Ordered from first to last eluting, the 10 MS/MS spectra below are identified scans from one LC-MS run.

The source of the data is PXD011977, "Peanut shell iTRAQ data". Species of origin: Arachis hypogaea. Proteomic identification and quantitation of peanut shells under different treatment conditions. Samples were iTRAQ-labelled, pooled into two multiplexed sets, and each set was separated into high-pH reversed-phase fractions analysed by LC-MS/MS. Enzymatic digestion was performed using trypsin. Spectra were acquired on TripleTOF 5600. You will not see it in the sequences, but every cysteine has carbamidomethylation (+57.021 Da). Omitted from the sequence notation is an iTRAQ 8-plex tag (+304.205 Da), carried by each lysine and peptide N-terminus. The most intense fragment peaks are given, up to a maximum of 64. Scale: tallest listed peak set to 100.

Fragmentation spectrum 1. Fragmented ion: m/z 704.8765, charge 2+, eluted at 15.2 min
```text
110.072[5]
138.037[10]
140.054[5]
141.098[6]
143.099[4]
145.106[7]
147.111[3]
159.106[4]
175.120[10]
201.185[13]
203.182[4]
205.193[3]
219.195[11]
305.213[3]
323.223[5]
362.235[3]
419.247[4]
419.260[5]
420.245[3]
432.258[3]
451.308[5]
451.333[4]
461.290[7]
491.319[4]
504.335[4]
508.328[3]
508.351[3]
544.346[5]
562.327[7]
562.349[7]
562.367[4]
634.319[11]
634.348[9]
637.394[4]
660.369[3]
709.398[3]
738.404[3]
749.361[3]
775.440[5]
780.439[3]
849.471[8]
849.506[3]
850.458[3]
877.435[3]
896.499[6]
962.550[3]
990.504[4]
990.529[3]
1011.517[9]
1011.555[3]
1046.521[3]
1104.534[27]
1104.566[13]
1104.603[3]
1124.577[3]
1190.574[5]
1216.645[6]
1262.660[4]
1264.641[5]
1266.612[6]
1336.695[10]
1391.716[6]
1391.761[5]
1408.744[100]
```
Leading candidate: NLQDAMSVAR
Posterior probability: 90%
PTMs: only the fixed ones
Precursor mass error: -4.4 ppm
Bond coverage: 6 of 9
Ions assigned: y1 = 175.120, intact tag = 305.213, b1 = 419.260, y4 = 432.258, a2 = 504.335, y7 = 749.361, b4 = 775.440, y8 = 877.435, y9 = 990.504, b7-H2O = 1046.521, b9-H2O = 1216.645

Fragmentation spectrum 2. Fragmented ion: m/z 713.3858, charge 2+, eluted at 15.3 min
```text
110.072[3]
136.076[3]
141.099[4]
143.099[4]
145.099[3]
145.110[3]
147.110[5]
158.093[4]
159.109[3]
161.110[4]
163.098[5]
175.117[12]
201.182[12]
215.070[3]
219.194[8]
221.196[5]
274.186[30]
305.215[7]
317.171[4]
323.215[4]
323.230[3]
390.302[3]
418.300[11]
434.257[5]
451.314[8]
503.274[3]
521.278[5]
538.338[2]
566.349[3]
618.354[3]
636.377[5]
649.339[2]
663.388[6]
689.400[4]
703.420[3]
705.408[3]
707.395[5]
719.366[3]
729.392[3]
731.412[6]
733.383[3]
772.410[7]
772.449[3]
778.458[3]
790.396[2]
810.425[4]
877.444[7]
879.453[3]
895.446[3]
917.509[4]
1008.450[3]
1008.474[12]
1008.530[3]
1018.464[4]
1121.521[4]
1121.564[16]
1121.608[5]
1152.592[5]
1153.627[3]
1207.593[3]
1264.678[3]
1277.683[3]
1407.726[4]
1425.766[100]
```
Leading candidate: IMSAATSADVR
Posterior probability: 99%
PTMs: only the fixed ones
Precursor mass error: -2.1 ppm
Bond coverage: 7 of 10
Ions assigned: y1-NH3 = 158.093, y1 = 175.117, y2 = 274.186, a1 = 390.302, b1 = 418.300, b3-H2O = 618.354, b3 = 636.377, b4-H2O = 689.400, b4 = 707.395, y7 = 719.366, y8-H2O = 772.410, b5 = 778.458, y8 = 790.396, y9 = 877.444, y10 = 1008.474, b9 = 1152.592, precursor = 1425.766

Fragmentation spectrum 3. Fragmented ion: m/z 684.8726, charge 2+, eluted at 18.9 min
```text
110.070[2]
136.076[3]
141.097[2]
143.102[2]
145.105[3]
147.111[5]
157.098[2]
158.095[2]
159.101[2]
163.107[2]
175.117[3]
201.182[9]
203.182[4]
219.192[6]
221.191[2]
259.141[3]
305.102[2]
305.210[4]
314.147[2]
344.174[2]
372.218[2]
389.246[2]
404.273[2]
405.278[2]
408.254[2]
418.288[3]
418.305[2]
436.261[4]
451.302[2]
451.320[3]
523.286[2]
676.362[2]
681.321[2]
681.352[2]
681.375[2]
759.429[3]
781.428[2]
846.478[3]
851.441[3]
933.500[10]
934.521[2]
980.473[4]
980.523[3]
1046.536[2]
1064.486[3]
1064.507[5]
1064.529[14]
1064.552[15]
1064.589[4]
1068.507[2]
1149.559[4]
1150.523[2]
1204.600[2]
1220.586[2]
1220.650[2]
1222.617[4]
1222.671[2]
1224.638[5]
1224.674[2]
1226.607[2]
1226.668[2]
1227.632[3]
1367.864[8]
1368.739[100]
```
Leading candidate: MSSAVAEITR
Posterior probability: 90%
PTMs: only the fixed ones
Precursor mass error: -5.8 ppm
Bond coverage: 6 of 9
Ions assigned: y1-NH3 = 158.095, y1 = 175.117, y2-NH3 = 259.141, intact tag = 305.210, y3-NH3 = 372.218, y3 = 389.246, a1 = 408.254, b1 = 436.261, b2 = 523.286, precursor-NH3(2+) = 676.362, b4 = 681.352, y7 = 759.429, y8 = 846.478, y9 = 933.500, precursor = 1368.739

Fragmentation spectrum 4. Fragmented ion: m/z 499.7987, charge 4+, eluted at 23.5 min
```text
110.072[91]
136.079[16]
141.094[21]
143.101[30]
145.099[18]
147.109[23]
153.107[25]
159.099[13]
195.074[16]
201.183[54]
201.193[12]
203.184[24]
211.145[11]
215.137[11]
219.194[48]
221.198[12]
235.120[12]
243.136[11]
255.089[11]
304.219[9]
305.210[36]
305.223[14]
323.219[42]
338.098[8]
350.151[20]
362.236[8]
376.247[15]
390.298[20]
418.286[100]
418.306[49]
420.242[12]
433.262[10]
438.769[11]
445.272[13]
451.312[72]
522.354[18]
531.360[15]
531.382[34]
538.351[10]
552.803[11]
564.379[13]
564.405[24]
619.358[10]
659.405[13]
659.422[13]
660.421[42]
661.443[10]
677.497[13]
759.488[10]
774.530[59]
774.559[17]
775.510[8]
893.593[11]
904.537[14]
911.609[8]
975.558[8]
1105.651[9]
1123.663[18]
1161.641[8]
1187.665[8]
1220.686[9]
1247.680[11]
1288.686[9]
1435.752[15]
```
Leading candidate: ILEVNPDHPIIK
Posterior probability: 99%
PTMs: only the fixed ones
Precursor mass error: -16.1 ppm
Bond coverage: 9 of 11
Ions assigned: imm(H) = 110.072, intact tag = 305.210, a1 = 390.298, y1 = 451.312, b2 = 531.382, y2 = 564.405, y8(2+) = 619.358, b3 = 660.421, y3 = 677.497, b4 = 759.488, y4 = 774.530, y5 = 911.609, y7-H2O = 1105.651, y7 = 1123.663, y8-NH3 = 1220.686

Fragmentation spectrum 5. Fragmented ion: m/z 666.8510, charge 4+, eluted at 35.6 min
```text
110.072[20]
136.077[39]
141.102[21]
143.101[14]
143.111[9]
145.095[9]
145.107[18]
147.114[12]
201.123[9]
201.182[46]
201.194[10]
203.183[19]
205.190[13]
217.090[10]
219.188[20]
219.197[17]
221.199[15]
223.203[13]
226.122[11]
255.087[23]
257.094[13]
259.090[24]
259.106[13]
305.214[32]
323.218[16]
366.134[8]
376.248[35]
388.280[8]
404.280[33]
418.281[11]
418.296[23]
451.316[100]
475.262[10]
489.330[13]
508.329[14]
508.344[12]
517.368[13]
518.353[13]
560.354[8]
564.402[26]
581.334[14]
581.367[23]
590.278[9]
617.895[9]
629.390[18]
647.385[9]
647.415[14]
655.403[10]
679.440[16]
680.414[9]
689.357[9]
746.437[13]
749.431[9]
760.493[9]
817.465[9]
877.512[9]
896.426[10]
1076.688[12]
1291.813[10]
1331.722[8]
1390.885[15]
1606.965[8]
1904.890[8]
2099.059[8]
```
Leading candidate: AIASLLSEDDHFVDATSHK
Posterior probability: 85%
Also possible: LYPAGATTNSQDGVTDLFGK via the M+1 peak (prob. 10%)
Different peptides fit this precursor.
PTMs: only the fixed ones
Precursor mass error: -10.0 ppm
Bond coverage: 6 of 18
Ions assigned under the best match: imm(H) = 110.072, intact tag = 305.214, b1 = 376.248, y1 = 451.316, b2 = 489.330, b4-H2O = 629.390, b4 = 647.415, b5 = 760.493, y13(2+) = 896.426

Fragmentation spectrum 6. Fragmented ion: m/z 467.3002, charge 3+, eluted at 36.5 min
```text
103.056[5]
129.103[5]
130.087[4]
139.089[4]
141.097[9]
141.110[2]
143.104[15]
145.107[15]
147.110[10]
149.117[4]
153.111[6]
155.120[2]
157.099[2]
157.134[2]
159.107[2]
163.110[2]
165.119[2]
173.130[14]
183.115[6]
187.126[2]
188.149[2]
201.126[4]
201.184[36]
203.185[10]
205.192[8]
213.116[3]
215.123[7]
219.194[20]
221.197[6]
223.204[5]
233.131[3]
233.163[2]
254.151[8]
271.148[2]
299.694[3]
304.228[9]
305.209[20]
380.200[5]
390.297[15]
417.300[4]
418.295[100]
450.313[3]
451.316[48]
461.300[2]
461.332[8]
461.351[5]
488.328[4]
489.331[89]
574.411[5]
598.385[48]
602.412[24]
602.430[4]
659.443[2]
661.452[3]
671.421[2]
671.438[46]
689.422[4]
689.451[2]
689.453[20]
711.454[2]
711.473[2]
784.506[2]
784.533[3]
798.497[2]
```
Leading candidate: LALSLFK
Posterior probability: 99%
PTMs: only the fixed ones
Precursor mass error: -19.4 ppm
Bond coverage: 6 of 6
Ions assigned: y2(2+) = 299.694, intact tag = 305.209, a1 = 390.297, b1 = 418.295, y1 = 451.316, precursor-H2O(3+) = 461.300, a2 = 461.332, b2 = 489.331, a3 = 574.411, y2 = 598.385, b3 = 602.412, a4 = 661.452, b4-H2O = 671.438, b4 = 689.451, y3 = 711.473, b5-H2O = 784.533, y4 = 798.497

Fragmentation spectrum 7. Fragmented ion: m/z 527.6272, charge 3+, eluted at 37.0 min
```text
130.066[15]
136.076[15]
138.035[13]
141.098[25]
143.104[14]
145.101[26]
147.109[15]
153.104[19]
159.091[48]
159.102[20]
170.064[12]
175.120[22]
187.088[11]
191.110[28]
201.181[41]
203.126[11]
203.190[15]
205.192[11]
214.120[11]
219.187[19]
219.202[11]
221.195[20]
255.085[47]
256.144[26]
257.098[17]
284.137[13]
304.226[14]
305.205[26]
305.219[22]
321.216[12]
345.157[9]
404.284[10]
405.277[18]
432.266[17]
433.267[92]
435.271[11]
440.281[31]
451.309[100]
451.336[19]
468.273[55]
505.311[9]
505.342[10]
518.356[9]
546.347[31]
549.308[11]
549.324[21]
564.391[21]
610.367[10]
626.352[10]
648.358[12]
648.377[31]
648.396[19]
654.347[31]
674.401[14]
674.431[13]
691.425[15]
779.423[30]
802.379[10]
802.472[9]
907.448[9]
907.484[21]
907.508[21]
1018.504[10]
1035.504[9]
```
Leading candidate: QIQQMVNFIR
Posterior probability: 99%
PTMs: only the fixed ones
Precursor mass error: -13.5 ppm
Bond coverage: 8 of 9
Ions assigned: y1 = 175.120, int(MVN) = 345.157, a1 = 405.277, b1 = 433.267, y3 = 435.271, a2 = 518.356, b2 = 546.347, y4 = 549.308, y5 = 648.377, b3 = 674.401, y6 = 779.423, b4 = 802.472, y7 = 907.484, y8-NH3 = 1018.504

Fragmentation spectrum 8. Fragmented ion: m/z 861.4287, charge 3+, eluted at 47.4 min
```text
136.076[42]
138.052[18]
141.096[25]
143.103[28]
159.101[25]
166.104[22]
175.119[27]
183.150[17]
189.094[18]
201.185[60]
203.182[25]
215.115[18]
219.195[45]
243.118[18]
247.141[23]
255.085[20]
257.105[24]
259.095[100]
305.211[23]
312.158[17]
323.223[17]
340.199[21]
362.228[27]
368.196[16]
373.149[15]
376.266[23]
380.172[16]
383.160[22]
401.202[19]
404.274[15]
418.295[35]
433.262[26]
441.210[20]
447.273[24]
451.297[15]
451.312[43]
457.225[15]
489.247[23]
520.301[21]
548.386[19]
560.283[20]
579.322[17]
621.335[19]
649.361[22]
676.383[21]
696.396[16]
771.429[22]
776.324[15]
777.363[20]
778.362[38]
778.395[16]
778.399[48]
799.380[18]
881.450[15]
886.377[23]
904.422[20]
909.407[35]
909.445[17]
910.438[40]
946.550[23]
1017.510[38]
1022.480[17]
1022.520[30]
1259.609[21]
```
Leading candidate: GASEEMISTLNQLQSEAENAR
Posterior probability: 99%
PTMs: only the fixed ones
Precursor mass error: +1.8 ppm
Bond coverage: 11 of 20
Ions assigned: y1 = 175.119, y7-NH3(2+) = 380.172, y4 = 489.247, b3 = 520.301, y5 = 560.283, b4 = 649.361, b5 = 778.395, y8 = 904.422, b6 = 909.445, y9 = 1017.510, b7 = 1022.520, y11 = 1259.609

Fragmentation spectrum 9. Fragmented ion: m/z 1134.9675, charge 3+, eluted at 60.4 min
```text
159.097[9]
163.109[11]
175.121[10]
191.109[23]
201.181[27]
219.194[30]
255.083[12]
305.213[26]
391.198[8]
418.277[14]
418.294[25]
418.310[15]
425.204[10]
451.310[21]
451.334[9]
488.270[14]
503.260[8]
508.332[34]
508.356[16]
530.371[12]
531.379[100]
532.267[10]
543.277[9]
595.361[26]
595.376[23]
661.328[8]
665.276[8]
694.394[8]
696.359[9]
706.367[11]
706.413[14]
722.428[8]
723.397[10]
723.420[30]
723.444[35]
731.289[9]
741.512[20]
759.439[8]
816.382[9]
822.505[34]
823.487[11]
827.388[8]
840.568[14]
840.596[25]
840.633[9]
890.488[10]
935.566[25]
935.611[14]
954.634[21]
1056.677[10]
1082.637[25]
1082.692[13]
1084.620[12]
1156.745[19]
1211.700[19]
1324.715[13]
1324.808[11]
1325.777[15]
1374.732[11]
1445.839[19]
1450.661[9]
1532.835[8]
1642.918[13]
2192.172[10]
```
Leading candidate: LLPIVNTTSSDSGAFDGVLEFLVQSGK
Posterior probability: 99%
PTMs: only the fixed ones
Precursor mass error: +7.7 ppm
Bond coverage: 16 of 26
Ions assigned: intact tag = 305.213, b1 = 418.294, y1 = 451.310, y2 = 508.332, b2 = 531.379, y3 = 595.376, y4-NH3 = 706.413, y4 = 723.420, b4 = 741.512, y5 = 822.505, b5 = 840.596, y6 = 935.566, b6 = 954.634, y7 = 1082.637, b8 = 1156.745, y8 = 1211.700, b11 = 1445.839, b12 = 1532.835, b14-H2O = 1642.918, b19 = 2192.172

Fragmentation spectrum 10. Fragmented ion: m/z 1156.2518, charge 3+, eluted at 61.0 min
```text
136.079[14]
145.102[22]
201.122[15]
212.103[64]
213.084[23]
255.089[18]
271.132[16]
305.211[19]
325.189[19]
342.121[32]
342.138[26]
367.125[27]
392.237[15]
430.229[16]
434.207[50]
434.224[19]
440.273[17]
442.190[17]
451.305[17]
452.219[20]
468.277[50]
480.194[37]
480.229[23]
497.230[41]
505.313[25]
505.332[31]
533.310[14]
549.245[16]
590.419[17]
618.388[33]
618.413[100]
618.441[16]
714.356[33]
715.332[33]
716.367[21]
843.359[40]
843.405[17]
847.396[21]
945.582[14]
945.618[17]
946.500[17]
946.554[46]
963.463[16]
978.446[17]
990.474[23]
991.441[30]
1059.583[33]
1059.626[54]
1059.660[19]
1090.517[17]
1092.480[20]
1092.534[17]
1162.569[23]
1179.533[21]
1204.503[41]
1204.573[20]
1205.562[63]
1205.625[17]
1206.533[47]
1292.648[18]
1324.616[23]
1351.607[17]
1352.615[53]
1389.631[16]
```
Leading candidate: SLLPMVNPDEIVFGGWDISNMNLADAMGR
Posterior probability: 90%
PTMs: only the fixed ones
Precursor mass error: +8.6 ppm
Bond coverage: 10 of 28
Ions assigned: y4 = 434.224, b2 = 505.332, y5 = 549.245, a3 = 590.419, b3 = 618.413, y8 = 847.396, b6 = 945.582, y9 = 978.446, b7 = 1059.626, y10 = 1092.480, y11 = 1179.533, y22(2+) = 1204.573, y13-H2O = 1389.631